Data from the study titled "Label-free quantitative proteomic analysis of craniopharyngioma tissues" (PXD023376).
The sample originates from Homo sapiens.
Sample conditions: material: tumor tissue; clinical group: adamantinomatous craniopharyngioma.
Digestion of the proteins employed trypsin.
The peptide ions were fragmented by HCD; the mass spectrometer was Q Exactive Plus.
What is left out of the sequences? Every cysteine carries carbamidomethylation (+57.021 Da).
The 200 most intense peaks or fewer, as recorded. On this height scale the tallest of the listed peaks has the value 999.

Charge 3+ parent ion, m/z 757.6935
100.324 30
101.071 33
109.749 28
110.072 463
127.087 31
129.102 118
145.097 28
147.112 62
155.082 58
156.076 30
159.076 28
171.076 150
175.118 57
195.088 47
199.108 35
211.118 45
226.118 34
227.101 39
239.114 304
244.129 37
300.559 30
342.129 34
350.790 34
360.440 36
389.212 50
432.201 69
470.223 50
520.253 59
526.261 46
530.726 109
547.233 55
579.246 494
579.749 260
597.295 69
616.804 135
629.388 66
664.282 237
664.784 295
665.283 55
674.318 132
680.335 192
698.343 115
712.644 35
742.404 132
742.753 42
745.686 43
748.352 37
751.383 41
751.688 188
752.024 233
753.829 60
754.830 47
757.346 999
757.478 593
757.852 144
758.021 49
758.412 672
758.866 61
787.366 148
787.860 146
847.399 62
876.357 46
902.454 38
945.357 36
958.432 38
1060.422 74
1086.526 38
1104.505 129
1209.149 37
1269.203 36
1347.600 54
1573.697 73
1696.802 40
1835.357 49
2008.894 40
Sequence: HTSSLATPEDKEQAQQMNQK (99%)
Modifications: none; Formula: C92H151N29O36S; Calculated mass: 2270.0597 Da; Precursor mass error: -0.5 ppm; Intensity explained: 33%; Backbone bonds with an ion: 12 of 19; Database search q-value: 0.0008; Source protein: Prolactin (PRL, P01236); Residues: 87-106; Species: Homo sapiens; Order taken from the database: H1-T2, S3-L5, P8-E9, E12-Q13, N18-Q19
Fragment ions:
* 147.11 = y1+
* 389.21 = y3+
* 520.25 = y4+
* 847.40 = y7+
* 1104.51 = y9+
* 616.80 = y10++
* 674.32 = y11++
* 787.37 = y13++
* 239.11 = b2+
* 526.26 = b5+
* 597.30 = b6+
* 698.34 = b7+
* 748.35 = b14++
* 129.10 = y1-H2O+
* 958.43 = y8-NH3+
* 680.34 = b7-H2O+
* 211.12 = a2+
* 751.69 = parent-H2O+++
* 199.11 = int. TP
* 227.10 = int. PE
* 244.13 = int. DK
* 342.13 = int. PED
* 470.22 = int. PEDK
* 101.07 = immonium Q
* 110.07 = immonium H
* 752.02 = parent-H2O+++ isotope